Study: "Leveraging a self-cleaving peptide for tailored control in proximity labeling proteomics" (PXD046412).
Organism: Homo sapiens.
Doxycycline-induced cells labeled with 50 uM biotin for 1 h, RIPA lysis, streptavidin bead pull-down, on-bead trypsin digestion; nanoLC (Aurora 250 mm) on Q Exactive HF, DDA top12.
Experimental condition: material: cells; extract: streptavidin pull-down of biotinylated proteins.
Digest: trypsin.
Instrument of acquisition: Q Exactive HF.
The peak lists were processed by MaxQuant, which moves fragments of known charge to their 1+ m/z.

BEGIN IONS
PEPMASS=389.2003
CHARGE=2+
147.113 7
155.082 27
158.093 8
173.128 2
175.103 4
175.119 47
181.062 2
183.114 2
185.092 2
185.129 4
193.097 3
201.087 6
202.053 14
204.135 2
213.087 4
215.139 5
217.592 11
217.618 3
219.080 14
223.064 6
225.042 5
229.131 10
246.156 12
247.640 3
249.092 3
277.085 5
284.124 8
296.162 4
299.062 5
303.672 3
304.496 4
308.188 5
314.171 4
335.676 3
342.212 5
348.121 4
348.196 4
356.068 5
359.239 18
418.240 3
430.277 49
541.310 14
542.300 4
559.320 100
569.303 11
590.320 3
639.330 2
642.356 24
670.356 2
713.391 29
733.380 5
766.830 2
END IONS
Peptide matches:
1) AM[Oxidation]EALAR (99%)
Mods: oxidation on M2 | Monoisotopic mass: 776.3851 Da | Precursor error: +1.3 ppm | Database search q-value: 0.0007 | Protein's organism: Homo sapiens | Observed mass: 776.386 Da
Matched peaks: y1+ 175.119; y2+ 246.156; y3+ 359.239; y4+ 430.277; y5+ 559.320; b2+ 219.080; b3+ 348.121; y1-NH3+ 158.093; y2-NH3+ 229.131; y3-NH3+ 342.212; y5-H2O+ 541.310; y6-CH4SO+ 642.356; b2-CH4SO+ 155.082; b3-CH4SO+ 284.124; int(AL) 185.129; int(EA) 201.087; int(M[Oxidation]E-CO) 249.092; int(M[Oxidation]E) 277.085; int(EAL-H2O) 296.162; int(EAL) 314.171